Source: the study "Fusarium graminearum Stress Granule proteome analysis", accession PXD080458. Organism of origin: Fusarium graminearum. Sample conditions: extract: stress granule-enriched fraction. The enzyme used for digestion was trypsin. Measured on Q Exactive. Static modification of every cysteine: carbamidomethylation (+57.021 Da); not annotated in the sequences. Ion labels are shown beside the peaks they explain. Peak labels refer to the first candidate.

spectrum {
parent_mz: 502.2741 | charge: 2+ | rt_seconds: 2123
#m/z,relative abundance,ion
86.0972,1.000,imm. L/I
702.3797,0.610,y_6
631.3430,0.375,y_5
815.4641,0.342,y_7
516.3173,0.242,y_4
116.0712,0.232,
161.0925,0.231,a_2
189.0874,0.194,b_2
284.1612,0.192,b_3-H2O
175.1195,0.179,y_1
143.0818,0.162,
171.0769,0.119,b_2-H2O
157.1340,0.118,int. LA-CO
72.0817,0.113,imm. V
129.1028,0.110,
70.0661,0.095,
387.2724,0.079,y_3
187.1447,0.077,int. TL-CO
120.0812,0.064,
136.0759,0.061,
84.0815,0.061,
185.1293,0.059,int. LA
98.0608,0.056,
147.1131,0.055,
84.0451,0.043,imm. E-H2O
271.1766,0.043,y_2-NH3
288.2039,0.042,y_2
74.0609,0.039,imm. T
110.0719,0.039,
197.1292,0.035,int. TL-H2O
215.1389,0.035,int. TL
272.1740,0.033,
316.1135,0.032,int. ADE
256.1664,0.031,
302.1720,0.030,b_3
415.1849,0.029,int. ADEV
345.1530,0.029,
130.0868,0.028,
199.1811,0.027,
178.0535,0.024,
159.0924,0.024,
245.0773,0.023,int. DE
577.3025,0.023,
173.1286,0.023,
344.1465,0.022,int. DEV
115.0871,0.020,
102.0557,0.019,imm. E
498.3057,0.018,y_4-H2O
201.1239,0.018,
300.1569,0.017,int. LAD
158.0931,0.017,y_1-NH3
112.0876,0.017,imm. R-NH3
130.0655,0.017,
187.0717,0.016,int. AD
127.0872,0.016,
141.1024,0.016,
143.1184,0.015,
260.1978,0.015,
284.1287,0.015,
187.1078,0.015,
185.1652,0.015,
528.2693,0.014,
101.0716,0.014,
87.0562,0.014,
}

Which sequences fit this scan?
#1 STLADEVIR | almost certain

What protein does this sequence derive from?
Non-structural maintenance of chromosomes element 1 homolog (FUG_LOCUS187925, A0A2H3FHX1, Gibberella zeae), residues 304 to 312.

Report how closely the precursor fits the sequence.
Using the theoretical m/z of 502.2746, one obtains an error of -0.9 ppm.

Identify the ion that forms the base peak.
m/z 86.0972 represents imm. L/I, namely the immonium ion of leucine or isoleucine.